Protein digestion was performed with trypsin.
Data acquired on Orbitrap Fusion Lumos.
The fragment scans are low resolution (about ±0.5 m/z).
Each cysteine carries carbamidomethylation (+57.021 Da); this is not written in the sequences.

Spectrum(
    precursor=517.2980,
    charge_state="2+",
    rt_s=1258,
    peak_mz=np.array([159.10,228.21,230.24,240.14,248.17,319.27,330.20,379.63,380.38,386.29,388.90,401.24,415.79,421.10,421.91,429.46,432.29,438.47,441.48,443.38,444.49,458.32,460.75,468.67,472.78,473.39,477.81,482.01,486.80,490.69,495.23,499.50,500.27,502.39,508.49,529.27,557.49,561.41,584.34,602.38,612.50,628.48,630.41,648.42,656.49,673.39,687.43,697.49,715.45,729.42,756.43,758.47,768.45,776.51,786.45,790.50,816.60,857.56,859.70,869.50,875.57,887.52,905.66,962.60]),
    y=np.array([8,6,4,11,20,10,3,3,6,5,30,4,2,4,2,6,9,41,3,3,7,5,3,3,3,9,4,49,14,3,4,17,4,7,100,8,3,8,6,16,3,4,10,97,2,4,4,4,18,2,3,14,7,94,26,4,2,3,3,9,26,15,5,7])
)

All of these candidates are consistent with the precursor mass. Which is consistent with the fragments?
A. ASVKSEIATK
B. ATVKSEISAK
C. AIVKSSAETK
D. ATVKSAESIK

ASVKSEIATK, labeled A.

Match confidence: 99%
Annotated peaks: 508.49 (parent-H2O++), 648.42 (y_6), 776.51 (y_7), 482.01 (y_9++), 438.47 (y_8++), 388.90 (y_7++), 786.45 (b_8), 875.57 (y_8), 248.17 (y_2), 715.45 (b_7), 602.38 (b_6), 887.52 (b_9), 758.47 (y_7-H2O or a_8), 240.14 (b_3-H2O), 319.27 (y_3), 630.41 (y_6-H2O), 432.29 (y_4), 473.39 (b_5), 869.50 (b_9-H2O), 159.10 (b_2), 561.41 (y_5), 962.60 (y_9), 768.45 (b_8-H2O), 584.34 (b_6-H2O), 386.29 (b_4), 697.49 (b_7-H2O), 687.43 (a_7), 857.56 (y_8-H2O)